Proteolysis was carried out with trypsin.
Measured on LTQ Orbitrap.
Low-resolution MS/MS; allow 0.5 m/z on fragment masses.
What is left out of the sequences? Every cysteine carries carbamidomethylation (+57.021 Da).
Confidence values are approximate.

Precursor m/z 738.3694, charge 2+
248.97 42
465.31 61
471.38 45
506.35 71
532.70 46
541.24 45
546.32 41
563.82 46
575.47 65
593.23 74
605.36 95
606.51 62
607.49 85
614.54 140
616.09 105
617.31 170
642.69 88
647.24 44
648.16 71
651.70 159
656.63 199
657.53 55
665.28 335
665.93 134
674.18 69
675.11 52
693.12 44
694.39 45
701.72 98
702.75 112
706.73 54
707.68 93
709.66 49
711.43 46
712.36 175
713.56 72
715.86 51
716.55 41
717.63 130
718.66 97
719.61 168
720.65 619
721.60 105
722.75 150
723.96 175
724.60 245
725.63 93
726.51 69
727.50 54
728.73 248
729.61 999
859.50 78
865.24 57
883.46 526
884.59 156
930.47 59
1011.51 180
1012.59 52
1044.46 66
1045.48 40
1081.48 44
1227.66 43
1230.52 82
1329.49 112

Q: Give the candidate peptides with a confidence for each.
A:
* FTTDKHEANWVK [near certain]

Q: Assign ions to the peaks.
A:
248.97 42 b2
465.31 61 b4
471.38 45 unknown
506.35 71 y8^2
532.70 46 unknown
541.24 45 unknown
546.32 41 y4
563.82 46 y9^2
575.47 65 unknown
593.23 74 b5
605.36 95 y10-H2O^2
606.51 62 unknown
607.49 85 unknown
614.54 140 y10^2
616.09 105 b10^2
617.31 170 y5
642.69 88 unknown
647.24 44 unknown
648.16 71 unknown
651.70 159 unknown
656.63 199 unknown
657.53 55 unknown
665.28 335 y11^2 or b11^2
665.93 134 unknown
674.18 69 unknown
675.11 52 unknown
693.12 44 unknown
694.39 45 unknown
701.72 98 unknown
702.75 112 unknown
706.73 54 unknown
707.68 93 unknown
709.66 49 unknown
711.43 46 unknown
712.36 175 b6-H2O
713.56 72 b6-H2O 13C
715.86 51 unknown
716.55 41 unknown
717.63 130 unknown
718.66 97 unknown
719.61 168 unknown
720.65 619 unknown
721.60 105 unknown
722.75 150 unknown
723.96 175 unknown
724.60 245 unknown
725.63 93 unknown
726.51 69 unknown
727.50 54 unknown
728.73 248 unknown
729.61 999 parent-H2O^2
859.50 78 b7
865.24 57 unknown
883.46 526 y7
884.59 156 y7 13C
930.47 59 b8
1011.51 180 y8
1012.59 52 y8 13C
1044.46 66 b9
1045.48 40 b9 13C
1081.48 44 unknown
1227.66 43 y10
1230.52 82 b10
1329.49 112 b11

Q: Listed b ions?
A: b2, b4, b5, b7, b8, b9, b10 and b11.

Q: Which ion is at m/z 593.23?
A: The ion b5 accounts for m/z 593.23: the first 5 residues (FTTDK), charge 1+.

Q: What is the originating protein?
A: Large subunit GTPase 1 (LSG1, P53145), residues 53 to 64.

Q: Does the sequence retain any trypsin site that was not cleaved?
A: 1 (after K5).